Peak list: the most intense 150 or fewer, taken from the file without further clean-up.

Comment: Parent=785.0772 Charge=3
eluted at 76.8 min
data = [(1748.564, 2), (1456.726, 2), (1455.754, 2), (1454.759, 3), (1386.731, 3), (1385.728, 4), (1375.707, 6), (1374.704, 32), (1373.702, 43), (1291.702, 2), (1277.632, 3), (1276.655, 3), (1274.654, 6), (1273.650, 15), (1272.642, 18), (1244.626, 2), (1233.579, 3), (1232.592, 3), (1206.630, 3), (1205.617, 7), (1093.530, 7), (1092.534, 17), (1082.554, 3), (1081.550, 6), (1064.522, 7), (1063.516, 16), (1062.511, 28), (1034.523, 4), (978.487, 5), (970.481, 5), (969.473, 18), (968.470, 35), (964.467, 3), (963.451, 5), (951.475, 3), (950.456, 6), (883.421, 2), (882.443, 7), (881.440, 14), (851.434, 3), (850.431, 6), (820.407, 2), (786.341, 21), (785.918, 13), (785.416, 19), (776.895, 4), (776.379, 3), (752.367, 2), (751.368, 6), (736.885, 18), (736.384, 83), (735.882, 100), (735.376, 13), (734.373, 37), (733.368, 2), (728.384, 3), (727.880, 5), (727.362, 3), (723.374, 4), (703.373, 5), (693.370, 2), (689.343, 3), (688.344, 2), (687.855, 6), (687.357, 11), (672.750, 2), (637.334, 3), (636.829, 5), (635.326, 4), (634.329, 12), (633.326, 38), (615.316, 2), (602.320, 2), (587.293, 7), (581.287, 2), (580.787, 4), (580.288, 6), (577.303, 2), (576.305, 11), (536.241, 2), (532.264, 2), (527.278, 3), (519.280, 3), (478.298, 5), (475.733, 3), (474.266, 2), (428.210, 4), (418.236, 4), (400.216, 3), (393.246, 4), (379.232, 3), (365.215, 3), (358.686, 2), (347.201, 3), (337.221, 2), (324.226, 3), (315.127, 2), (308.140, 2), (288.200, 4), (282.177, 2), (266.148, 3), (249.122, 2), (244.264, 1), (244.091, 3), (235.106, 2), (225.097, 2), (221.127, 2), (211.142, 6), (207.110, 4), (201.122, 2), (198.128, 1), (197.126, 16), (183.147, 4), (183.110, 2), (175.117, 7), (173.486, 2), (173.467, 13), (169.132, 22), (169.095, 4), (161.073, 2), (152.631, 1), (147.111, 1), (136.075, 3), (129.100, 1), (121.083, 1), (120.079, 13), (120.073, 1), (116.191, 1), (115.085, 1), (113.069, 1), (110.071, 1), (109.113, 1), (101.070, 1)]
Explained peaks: 175.12 -> y1+ +R; 347.20 -> y3+ +TA; 418.24 -> y4+ +A; 519.28 -> y5+ +T; 576.31 -> y6+ +G; 633.33 -> y7+ +G; 734.37 -> y8+ +T; 881.44 -> y9+ +F; 968.47 -> y10+ +S; 1081.55 -> y11+ +I; 1291.70 -> y13+ +PL; 244.09 -> b3+ +AGD; 315.13 -> b4+ +A; 428.21 -> b5+ +L; 527.28 -> b6+ +V; 751.37 -> b8+ +SH; 963.45 -> b10+ +PD; 1062.51 -> b11+ +V; 580.29 -> b12++ +P; 1272.64 -> b13+ +L; 636.83 -> b13++; 1385.73 -> b14+ +I; 693.37 -> b14++; 615.32 -> y7-H2O+; 358.69 -> y8-H2O++; 950.46 -> y10-H2O+; 475.73 -> y10-H2O++; 1454.76 -> b15-H2O+; 727.88 -> b15-H2O++; 101.07 -> a2+; 400.22 -> a5+; 723.37 -> a8+; 1034.52 -> a11+; 183.11 -> int(IS-H2O); 183.15 -> int(PL-CO); 201.12 -> int(IS); 207.11 -> int(SF-CO); 211.14 -> int(PL); 221.13 -> int(FT-CO); 225.10 -> int(SH); 235.11 -> int(SF); 249.12 -> int(FT); 324.23 -> int(PLI); 110.07 -> imm. H; 120.08 -> imm. F; 121.08 -> imm. F iso1; 577.30 -> y6+ iso1; 580.79 -> b12++ iso1; 581.29 -> b12++ iso2; 634.33 -> y7+ iso1; 637.33 -> b13++ iso1; 728.38 -> b15-H2O++ iso1; 735.38 -> y8+ iso1; 752.37 -> b8+ iso1; 882.44 -> y9+ iso1; 969.47 -> y10+ iso1; 970.48 -> y10+ iso2; 1063.52 -> b11+ iso1; 1064.52 -> b11+ iso2; 1082.55 -> y11+ iso1; 1273.65 -> b13+ iso1; 1274.65 -> b13+ iso2; 1386.73 -> b14+ iso1; 1455.75 -> b15-H2O+ iso1
Candidate peptides: {"AGDALVSHPDVPLISFTGGTATAR": 0.99}
Chemical formula: C103H165N29O34
Calculated monoisotopic mass: 2352.2074 Da
Error: +1.0 ppm
Share of listed intensity explained: 44%
Bonds covered: 18 of 23
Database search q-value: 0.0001
Order not shown by the fragments: A1-D3, S7-H8, P9-D10, T22-A23
Probable second peptide in the scan: VPPAINQFTQALDR (2+), giving 197.13 -> b2+; 365.22 -> b4+; 474.27 -> y4+; 478.30 -> b5+; 602.32 -> y5+; 850.43 -> y7+; 978.49 -> y8+; 1092.53 -> y9+; 1205.62 -> y10+; 1276.66 -> y11+; 1373.70 -> y12+

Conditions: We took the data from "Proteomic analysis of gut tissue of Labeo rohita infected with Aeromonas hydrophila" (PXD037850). The sample originates from Labeo rohita. Sample conditions: material: intestine tissue; treatment: vehicle (PBS injection); time: 48 hours post infection. Peptides were produced with trypsin as the protease. The spectra come from Orbitrap Fusion, and fragmentation was by HCD.